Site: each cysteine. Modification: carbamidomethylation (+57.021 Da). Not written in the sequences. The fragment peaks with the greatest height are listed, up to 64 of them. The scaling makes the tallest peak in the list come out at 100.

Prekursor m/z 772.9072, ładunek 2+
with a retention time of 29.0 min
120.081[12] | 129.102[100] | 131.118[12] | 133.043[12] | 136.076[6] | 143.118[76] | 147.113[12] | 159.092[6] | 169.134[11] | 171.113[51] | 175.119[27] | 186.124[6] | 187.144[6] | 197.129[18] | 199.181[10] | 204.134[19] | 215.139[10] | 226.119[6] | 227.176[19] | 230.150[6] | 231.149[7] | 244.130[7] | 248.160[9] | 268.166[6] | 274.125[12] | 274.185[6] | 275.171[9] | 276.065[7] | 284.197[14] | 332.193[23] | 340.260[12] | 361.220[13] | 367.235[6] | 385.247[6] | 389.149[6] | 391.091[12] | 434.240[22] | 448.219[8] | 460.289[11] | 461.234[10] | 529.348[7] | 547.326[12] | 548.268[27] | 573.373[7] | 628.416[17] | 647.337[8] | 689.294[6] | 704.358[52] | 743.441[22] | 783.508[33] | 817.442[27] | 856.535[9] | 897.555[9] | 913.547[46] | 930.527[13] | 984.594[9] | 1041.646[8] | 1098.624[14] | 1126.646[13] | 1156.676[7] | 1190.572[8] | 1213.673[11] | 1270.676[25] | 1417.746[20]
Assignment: ICDDKGIDVAAIVR
Estimated confidence: 0.99
Alternatives: -
Modifications: only the fixed ones | Elemental formula: C65H113N19O22S | Intensity explained: 18% | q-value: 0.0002 | Order taken from the database: I1-C2, A10-I12
Assignments: 133.04 = immonium C(cam) | 175.12 = y1 | 274.13 = b2 | 274.19 = y2 | 389.15 = b3 | 529.35 = y5 | 628.42 = y6 | 689.29 = b6 | 743.44 = y7 | 856.54 = y8 | 913.55 = y9 | 1041.65 = y10 | 1156.68 = y11

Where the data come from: Digestion: trypsin. Data were collected with HCD fragmentation on Q Exactive HF.